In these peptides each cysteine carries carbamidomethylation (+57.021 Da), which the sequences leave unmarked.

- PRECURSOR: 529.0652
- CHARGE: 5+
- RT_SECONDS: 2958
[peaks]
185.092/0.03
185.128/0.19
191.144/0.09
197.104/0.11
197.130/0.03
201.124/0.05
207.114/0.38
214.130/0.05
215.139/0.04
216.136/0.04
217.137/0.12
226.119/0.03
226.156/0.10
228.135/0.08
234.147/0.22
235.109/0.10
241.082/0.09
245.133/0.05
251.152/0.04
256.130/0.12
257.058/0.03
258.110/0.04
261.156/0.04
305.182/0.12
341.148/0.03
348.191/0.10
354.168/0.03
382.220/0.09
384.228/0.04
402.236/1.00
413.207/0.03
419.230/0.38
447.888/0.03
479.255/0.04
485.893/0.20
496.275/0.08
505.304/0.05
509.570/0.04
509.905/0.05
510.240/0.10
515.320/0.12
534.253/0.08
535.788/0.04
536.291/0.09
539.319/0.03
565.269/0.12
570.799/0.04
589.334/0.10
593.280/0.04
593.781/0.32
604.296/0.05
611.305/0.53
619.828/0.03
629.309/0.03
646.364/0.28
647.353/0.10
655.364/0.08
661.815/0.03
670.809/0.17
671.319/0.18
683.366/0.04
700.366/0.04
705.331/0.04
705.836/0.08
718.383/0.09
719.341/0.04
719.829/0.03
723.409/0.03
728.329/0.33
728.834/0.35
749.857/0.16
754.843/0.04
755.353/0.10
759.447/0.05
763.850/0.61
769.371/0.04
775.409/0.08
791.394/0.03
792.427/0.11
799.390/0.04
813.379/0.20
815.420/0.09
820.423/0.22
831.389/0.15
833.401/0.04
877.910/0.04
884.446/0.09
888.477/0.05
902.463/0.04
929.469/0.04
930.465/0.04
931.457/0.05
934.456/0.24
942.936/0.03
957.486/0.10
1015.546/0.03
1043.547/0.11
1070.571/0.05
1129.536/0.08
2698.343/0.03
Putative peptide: GRPAPGFHHGDGPGN[Deamidated]AVQEIMIPASK (0.99)
Mods: deamidation on N15
Theoretical neutral mass: 2640.2867 Da
Error: +1.1 ppm
Backbone bonds with an ion: 19 of 25
Protein: Far upstream element-binding protein 1 (FUBP1, Q96AE4)
Marked peaks: y2 234.15 | y3 305.18 | y4 402.24 | y5 515.32 | y6 646.36 | y7 759.45 | y8 888.48 | b2 214.13 | b4 382.22 | b6 536.29 | b7 683.37 | b8 820.42 | b9 957.49 | b11 1129.54 | b11²⁺ 565.27 | b12²⁺ 593.78 | b14²⁺ 670.81 | b15²⁺ 728.33 | b15³⁺ 485.89 | b16²⁺ 763.85 | b16³⁺ 509.57 | b17²⁺ 813.38 | y2-H2O 216.14 | y4-H2O 384.23 | b2-NH3 197.10 | b14-H2O²⁺ 661.82 | b15-NH3²⁺ 719.83 | b16-H2O²⁺ 754.84 | a8 792.43 | int(IM-CO) 217.14 | int(APG) 226.12 | int(VQ) 228.14 | int(IM) 245.13 | int(PAS) 256.13 | int(QE) 258.11 | int(PGN[Deamidated]A) 341.15 | b16³⁺ M+1 509.91 | b15²⁺ M+1 728.83

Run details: The sample was sourced from Homo sapiens. Protease for the digest: trypsin. Fragmentation mode: HCD.